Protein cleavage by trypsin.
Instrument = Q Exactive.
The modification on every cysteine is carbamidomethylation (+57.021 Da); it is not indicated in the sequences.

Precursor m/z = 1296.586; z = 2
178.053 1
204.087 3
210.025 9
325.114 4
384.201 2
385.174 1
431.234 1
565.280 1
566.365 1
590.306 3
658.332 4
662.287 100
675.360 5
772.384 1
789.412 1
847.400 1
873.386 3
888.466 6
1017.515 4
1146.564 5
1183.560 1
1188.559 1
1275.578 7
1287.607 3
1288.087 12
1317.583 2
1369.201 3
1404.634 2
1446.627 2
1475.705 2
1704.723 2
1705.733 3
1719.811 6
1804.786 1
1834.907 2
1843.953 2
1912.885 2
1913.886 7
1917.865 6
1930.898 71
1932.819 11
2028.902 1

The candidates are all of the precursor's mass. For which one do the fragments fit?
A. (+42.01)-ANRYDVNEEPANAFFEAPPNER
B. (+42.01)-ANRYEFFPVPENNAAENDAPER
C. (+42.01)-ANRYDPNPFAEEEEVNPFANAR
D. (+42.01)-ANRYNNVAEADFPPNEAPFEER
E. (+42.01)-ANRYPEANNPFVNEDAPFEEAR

(C)
Ion matches (b and y): 3 for A, 1 for B, 18 for C, 1 for D and 1 for E.

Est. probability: 0.99
Ion assignments:
m/z 431.23: y4
m/z 675.36: y6
m/z 789.41: y7
m/z 888.47: y8
m/z 1017.52: y9
m/z 1146.56: y10
m/z 1275.58: y11
m/z 1404.63: y12
m/z 1475.71: y13
m/z 1719.81: y15
m/z 1930.90: y17
m/z 384.20: b3
m/z 662.29: b5
m/z 873.39: b7
m/z 1188.56: b10
m/z 1317.58: b11
m/z 1446.63: b12
m/z 1704.72: b14
m/z 658.33: y6-NH3
m/z 772.38: y7-NH3
m/z 1912.89: y17-H2O
m/z 1913.89: y17-NH3
m/z 2028.90: y18-NH3
m/z 1287.61: precursor-H2O++
m/z 1288.09: precursor-NH3++
m/z 1705.73: b14 isotope